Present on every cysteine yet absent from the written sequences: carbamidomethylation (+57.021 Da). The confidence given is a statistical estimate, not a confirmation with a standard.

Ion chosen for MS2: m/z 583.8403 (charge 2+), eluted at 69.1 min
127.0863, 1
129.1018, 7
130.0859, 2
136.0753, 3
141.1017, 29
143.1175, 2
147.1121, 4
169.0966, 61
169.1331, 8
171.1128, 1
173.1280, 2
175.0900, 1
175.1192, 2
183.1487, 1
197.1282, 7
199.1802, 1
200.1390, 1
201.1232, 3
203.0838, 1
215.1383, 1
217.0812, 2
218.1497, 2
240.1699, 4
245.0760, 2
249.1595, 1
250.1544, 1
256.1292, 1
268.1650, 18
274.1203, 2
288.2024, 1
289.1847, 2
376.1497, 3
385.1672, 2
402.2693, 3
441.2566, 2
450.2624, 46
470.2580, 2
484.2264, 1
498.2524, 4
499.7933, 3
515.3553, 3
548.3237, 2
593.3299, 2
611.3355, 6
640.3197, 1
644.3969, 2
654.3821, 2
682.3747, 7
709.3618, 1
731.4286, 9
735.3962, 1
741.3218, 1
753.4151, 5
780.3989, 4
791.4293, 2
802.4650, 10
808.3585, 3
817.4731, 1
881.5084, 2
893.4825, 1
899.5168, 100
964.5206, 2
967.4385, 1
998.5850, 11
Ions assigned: 129.10 [y1-18], 130.09 [y1-17], 141.10 [a2], 147.11 [y1], 169.10 [b2], 169.13 [internal-PV-28], 197.13 [internal-PV], 200.14 [y2-18], 201.12 [y2-17], 217.08 [internal-SE], 218.15 [y2], 240.17 [a3], 250.15 [b3-18], 256.13 [internal-PAS], 268.17 [b3], 289.18 [y3], 402.27 [y4], 441.26 [y9-18(2+)], 450.26 [y9(2+)], 498.25 [internal-PASEL], 499.79 [y10(2+)], 515.36 [y5], 548.32 [y11(2+)], 611.34 [internal-PASELL], 644.40 [y6], 731.43 [y7], 802.47 [y8], 881.51 [y9-18], 899.52 [y9], 998.59 [y10]
Shortlist:
* APVPASELLAAK (0.99)
PTMs: none
Explained intensity: 85%
Cleavages seen: 11 of 11
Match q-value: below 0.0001

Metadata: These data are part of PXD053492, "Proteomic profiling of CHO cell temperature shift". The biological source of the sample is Cricetulus griseus. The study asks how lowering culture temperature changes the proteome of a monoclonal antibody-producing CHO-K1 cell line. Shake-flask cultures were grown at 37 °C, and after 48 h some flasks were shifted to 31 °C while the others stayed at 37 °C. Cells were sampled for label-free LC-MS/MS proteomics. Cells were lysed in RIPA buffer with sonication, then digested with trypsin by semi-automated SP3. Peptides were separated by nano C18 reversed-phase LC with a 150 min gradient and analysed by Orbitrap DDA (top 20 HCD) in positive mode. Recorded for this sample: strain: CHO-K1 (monoclonal antibody producing); material: cells; medium: SFM-II; treatment: temperature shift to 31 °C. Peptides were produced with trypsin as the protease. Data were collected with HCD fragmentation on Orbitrap Eclipse.